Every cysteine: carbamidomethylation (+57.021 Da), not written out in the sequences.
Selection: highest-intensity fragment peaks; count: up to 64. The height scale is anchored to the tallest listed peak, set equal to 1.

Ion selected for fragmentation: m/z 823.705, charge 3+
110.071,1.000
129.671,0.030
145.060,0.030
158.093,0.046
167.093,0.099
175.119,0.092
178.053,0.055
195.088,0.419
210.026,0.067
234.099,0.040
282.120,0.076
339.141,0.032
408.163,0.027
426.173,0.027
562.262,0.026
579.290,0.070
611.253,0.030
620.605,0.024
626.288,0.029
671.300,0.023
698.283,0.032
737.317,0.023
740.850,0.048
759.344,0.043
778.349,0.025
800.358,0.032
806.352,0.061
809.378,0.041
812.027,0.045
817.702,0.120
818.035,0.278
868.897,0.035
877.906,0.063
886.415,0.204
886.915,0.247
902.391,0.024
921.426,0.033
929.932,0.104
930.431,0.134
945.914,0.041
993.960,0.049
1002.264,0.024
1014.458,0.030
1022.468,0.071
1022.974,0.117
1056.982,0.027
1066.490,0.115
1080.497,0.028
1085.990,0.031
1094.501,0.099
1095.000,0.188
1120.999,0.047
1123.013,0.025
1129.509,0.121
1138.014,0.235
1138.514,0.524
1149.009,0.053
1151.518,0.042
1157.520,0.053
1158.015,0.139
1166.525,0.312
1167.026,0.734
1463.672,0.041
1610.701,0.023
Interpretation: HGSGSGQSPGHGQRGSGSGQSPSYGR - confident, 99%
Formula: C97H149N39O38
Calculated monoisotopic mass: 2468.0926 Da
Share of listed intensity explained: 87%
Cleavages seen: 13 of 25
From protein: Hornerin (HRNR, Q86YZ3)
Residues: 883-908
Neutral mass: 2468.093 Da
Residues the ladder does not order: P9-G10, G12-Q20, P22-G25
Marked peaks: 175.119 y_1 | 579.290 y_5 | 740.850 y_15++ | 809.378 y_16++ | 886.415 y_18++ | 929.932 y_19++ | 993.960 y_20++ | 1022.468 y_21++ | 1094.501 y_23++ | 1138.014 y_24++ | 1166.525 y_25++ | 195.088 b_2 | 282.120 b_3 | 339.141 b_4 | 426.173 b_5 | 611.253 b_7 | 698.283 b_8 | 902.391 b_20++ | 945.914 b_21++ | 158.093 y_1-NH3 | 562.262 y_5-NH3 | 1463.672 y_15-NH3 | 877.906 y_18-NH3++ | 921.426 y_19-NH3++ | 1056.982 y_22-H2O++ | 1085.990 y_23-NH3++ | 1129.509 y_24-NH3++ | 1157.520 y_25-H2O++ | 1158.015 y_25-NH3++ | 408.163 b_5-H2O | 167.093 a_2 | 817.702 prec-H2O+++ | 818.035 prec-NH3+++ | 145.060 internal GS | 110.071 imm H | 886.915 y_18++ isotope | 930.431 y_19++ isotope | 1022.974 y_21++ isotope | 1095.000 y_23++ isotope | 1138.514 y_24++ isotope | 1167.026 y_25++ isotope

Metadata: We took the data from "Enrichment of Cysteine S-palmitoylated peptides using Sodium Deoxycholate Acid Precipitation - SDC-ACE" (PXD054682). Organisms in this study: Acyrthosiphon pisum and Mus musculus. Experimental condition: material: tissue membrane protein fraction (pooled TMT mix of six tissues); tmt channels: kidney, heart, brain, liver, brown adipose tissue, white adipose tissue (2 replicates each), tissue mixture; extract: SDC-ACE enriched de-palmitoylated peptides; method: TMTpro labelling, high pH RP fractionation, Orbitrap Exploris 480, HCD; fraction: high pH fraction 01. Enzyme used for proteolysis: trypsin. Fragment ions were generated by HCD.